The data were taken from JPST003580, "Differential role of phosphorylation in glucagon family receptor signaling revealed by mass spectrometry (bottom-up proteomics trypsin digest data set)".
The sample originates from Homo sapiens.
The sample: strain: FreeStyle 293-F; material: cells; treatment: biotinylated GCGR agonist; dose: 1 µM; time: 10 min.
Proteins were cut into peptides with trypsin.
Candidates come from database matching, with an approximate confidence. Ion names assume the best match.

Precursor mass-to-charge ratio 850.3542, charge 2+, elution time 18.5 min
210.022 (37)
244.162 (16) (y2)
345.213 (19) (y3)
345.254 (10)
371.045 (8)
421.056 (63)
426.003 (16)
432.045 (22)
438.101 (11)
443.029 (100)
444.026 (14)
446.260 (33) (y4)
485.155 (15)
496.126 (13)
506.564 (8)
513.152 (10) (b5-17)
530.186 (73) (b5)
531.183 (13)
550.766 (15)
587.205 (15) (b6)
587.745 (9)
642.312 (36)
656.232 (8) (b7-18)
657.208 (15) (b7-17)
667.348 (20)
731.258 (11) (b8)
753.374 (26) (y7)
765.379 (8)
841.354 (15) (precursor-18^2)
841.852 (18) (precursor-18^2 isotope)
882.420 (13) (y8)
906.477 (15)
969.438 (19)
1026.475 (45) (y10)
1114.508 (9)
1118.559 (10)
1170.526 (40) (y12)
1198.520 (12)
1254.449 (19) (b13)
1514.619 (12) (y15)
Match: (cam)-GADNDGSGSESGYTTPK, probability 0.65